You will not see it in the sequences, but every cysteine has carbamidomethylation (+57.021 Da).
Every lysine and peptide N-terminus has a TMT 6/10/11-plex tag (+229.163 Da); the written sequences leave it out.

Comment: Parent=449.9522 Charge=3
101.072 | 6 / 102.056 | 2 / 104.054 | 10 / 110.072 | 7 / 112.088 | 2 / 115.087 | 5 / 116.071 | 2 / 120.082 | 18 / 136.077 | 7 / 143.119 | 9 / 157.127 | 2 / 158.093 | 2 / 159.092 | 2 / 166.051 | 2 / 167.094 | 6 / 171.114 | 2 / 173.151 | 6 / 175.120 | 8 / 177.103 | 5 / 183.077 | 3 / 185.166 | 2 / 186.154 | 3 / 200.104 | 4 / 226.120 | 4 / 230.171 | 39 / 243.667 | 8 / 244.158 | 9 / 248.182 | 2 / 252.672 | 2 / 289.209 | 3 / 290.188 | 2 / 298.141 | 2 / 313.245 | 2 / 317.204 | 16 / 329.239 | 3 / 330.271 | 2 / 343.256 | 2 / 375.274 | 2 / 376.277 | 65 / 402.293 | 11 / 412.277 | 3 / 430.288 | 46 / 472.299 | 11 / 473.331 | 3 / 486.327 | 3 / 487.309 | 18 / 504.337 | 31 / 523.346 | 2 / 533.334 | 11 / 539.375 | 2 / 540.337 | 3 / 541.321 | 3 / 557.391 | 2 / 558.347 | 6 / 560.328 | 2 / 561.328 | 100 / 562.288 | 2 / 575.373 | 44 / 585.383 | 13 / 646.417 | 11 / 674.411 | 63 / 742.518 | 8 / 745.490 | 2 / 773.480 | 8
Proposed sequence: SIMLVAQK
Est. probability: 99%
Other contenders: none
PTMs: only the fixed ones | Calculated mass: 1346.8361 Da | Explained intensity: 76% | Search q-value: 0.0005 | From protein: Lon protease (lon, Q0KBK2) | Measured neutral mass: 1346.835 Da
Interpreted peaks:
376.28  y1
504.34  y2
252.67  y2^2+
575.37  y3
317.20  b1
430.29  b2
561.33  b3
674.41  b4
773.48  b5
486.33  y2-18
487.31  y2-17
244.16  y2-17^2+
558.35  y3-17
412.28  b2-18
289.21  a1
402.29  a2
533.33  a3
646.42  a4
745.49  a5
143.12  VA-28 internal
171.11  VA internal
200.10  AQ internal
101.07  immonium Q
104.05  immonium M
230.17  intact tag

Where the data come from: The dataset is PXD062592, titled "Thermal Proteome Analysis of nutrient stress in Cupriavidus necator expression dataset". Species: Cupriavidus necator H16. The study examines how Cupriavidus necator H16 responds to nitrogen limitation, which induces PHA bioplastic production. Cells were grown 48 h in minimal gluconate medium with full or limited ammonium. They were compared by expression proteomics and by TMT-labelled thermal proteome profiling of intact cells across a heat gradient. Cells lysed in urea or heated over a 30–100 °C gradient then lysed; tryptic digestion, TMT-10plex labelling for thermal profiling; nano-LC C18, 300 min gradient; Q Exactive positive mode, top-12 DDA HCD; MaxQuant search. Conditions of this sample: strain: H16; material: cells. Proteins were digested with trypsin. Which instrument? Q Exactive. Where isotope peaks gave a fragment's charge, it was converted to its singly charged m/z.